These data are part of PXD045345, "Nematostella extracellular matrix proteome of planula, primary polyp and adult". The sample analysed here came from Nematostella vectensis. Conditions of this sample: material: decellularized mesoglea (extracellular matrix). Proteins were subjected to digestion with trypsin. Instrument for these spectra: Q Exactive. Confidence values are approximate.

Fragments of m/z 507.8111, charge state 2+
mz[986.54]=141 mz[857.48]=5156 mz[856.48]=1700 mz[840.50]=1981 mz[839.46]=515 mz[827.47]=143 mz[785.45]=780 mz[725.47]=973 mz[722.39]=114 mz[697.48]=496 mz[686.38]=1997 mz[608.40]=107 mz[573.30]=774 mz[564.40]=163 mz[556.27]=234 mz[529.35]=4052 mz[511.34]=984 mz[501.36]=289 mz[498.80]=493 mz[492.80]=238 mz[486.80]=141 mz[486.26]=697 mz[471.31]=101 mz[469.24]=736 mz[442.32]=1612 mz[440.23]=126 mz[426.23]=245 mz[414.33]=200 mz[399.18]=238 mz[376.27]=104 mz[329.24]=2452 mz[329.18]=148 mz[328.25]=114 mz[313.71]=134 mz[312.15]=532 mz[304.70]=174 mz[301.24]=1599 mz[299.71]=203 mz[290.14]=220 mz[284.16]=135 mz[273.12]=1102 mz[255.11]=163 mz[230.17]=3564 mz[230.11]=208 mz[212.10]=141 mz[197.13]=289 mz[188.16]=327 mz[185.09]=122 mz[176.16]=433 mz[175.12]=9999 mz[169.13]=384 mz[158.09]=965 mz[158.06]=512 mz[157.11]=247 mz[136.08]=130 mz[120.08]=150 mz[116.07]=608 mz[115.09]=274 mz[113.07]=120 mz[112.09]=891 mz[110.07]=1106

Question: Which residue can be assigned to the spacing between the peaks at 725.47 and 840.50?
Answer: Observed 115.03, residue mass 115.03, matched to aspartate (D).

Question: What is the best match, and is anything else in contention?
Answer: [TMT6plex]-VLSPVDR (confidence 99%)

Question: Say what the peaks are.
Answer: {"175.12": "y1", "290.14": "y2", "486.26": "y4", "573.30": "y5", "686.38": "y6", "329.24": "b1", "442.32": "b2", "529.35": "b3", "725.47": "b5", "840.50": "b6", "157.11": "y1-18", "158.09": "y1-17", "273.12": "y2-17", "469.24": "y4-17", "556.27": "y5-17", "511.34": "b3-18", "608.40": "b4-18", "301.24": "a1", "414.33": "a2", "501.36": "a3", "697.48": "a5", "498.80": "parent-18^2+", "169.13": "int(PV-28)", "185.09": "int(SP)", "197.13": "int(PV)", "284.16": "int(SPV)", "312.15": "int(PVD)", "399.18": "int(SPVD)", "112.09": "immonium R-17", "230.17": "cleaved tag"}

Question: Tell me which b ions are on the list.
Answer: b1, b2, b3, b5 and b6.

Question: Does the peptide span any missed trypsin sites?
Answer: No missed sites.